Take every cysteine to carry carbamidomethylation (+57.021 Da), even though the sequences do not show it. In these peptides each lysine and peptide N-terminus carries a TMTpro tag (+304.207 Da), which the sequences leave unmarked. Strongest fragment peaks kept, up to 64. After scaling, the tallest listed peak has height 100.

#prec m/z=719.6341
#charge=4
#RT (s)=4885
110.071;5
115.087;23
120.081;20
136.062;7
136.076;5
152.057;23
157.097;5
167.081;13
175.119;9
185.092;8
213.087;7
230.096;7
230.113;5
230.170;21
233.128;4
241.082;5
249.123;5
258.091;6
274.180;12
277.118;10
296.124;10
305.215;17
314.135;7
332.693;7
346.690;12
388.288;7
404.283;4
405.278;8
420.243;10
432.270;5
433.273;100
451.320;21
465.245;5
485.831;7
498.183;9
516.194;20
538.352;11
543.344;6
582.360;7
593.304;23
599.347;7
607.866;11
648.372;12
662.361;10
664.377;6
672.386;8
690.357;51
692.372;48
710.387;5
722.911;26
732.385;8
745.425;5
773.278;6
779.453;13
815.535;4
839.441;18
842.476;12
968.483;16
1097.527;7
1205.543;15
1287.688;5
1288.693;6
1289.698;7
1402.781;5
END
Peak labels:
451.320 y1
538.352 y2
485.831 y3 2+
543.344 y4 2+
607.866 y5 2+
672.386 y6 2+
722.911 y7 2+
779.453 y8 2+
433.273 b1
690.357 b3
1205.543 b8
599.347 y5-NH3 2+
405.278 a1
662.361 a3
296.124 int PSE-H2O
314.135 int PSE
516.194 int PSESD
305.215 intact tag
Assignment: QPCPSESDIITEEDKSK (very high, 99%)
Calculated mass: 2874.5102 Da
Explained intensity: 43%
Backbone bonds with an ion: 11 of 16
Protein's organism: Homo sapiens
Residues the ladder does not order: P2-C3, P4-D8

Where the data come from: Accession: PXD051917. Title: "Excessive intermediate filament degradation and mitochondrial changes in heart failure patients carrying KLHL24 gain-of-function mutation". This sample is of Homo sapiens origin. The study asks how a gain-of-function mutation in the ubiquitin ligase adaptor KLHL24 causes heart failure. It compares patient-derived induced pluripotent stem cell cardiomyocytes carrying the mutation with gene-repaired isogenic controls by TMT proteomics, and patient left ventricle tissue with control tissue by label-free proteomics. Protease: trypsin. Instrument and fragmentation method: Orbitrap Exploris 480, HCD.